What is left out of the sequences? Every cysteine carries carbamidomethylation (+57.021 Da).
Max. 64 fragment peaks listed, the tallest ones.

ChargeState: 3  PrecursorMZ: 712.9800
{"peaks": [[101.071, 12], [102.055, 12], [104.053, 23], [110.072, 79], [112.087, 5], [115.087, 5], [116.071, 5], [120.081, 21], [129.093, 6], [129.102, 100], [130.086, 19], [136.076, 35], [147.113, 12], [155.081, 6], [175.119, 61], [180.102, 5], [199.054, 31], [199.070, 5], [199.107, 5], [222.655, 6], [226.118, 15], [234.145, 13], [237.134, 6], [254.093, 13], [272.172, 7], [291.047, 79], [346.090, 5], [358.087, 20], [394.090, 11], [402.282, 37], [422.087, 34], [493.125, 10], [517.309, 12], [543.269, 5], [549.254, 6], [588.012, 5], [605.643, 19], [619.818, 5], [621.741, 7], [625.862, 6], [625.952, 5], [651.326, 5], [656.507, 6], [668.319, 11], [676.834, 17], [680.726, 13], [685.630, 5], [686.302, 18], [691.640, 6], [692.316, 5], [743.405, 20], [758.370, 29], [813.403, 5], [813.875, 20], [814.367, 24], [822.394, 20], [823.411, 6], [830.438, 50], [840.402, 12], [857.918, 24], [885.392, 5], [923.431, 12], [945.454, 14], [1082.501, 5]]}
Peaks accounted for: y1 +R at 175.119; y3 +VK at 402.282; y4 +D at 517.309; y6 +PE at 743.405; y7 +S at 830.438; y8 +D at 945.454; y10++ +RH at 619.818; y11++ +N at 676.834; y12++ +Y at 758.370; y13++ +Q at 822.394; y14++ +A at 857.918; y15++ +M at 923.431; y7-NH3 at 813.403; y11-NH3++ at 668.319; y13-NH3++ at 813.875; Imm-Q at 101.071; Imm-E at 102.055; Imm-M at 104.053; Imm-H at 110.072; Imm-R-NH3 at 112.087; Imm-Y at 136.076
Match: CMMAQYNRHDSPEDVKR - 90%
PTMs: only the fixed ones
Chemical formula: C86H137N29O29S3
Theoretical neutral mass: 2135.9299 Da
Backbone bonds with an ion: 12 of 16
Taxon: Homo sapiens
Measured neutral mass: 2135.918 Da
Order not shown by the fragments: C1-M2, R8-H9, P12-E13, V15-K16

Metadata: Organism(s): Homo sapiens. Sample details: material: primary fibroblasts; treatment: interleukin 1-beta; extract: cytoplasmic fraction; method: Q Exactive, data-dependent, label-free. Digestion of the proteins employed trypsin. Which fragmentation method? HCD.